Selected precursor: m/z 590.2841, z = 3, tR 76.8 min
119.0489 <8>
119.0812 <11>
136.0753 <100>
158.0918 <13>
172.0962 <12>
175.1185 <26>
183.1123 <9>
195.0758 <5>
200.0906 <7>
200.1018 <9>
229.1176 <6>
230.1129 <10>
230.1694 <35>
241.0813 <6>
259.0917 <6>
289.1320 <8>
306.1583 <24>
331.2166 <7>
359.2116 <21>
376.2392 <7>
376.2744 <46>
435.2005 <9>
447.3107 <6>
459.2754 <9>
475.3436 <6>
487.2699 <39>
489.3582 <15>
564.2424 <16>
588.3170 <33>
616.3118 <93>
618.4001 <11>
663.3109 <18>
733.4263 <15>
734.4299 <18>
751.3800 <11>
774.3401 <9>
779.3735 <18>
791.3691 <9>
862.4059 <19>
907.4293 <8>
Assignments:
* 175.1185 = y1
* 306.1583 = y2
* 435.2005 = y3
* 564.2424 = y4
* 663.3109 = y5
* 791.3691 = y6
* 862.4059 = y7
* 359.2116 = b1
* 487.2699 = b2
* 616.3118 = b3
* 779.3735 = b4
* 907.4293 = b5
* 158.0918 = y1-NH3
* 289.1320 = y2-NH3
* 774.3401 = y6-NH3
* 331.2166 = a1
* 459.2754 = a2
* 588.3170 = a3
* 751.3800 = a4
* 200.1018 = int(QA)
* 229.1176 = int(VE)
* 241.0813 = int(EE-H2O)
* 259.0917 = int(EE)
* 136.0753 = imm(Y)
* 230.1694 = tag ion
Candidate: (+229.16)-EQEYQAQVEEMR - 0.99
Modified residues: a TMT 6/10/11-plex tag on the N-terminus
Molecular formula: C71[13C]4H118N19[15N]O27S
Calculated mass: 1767.8301 Da
Bonds covered: 11 of 11
Neutral mass: 1767.830 Da
Order not fixed by the main ion series: none

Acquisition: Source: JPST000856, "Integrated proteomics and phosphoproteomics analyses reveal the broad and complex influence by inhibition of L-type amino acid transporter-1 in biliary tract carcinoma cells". The sample derives from Homo sapiens. The sample: strain: KKU-213; material: biliary tract cancer cells; extract: whole proteome. Digested with trypsin. MS/MS acquired on Q Exactive.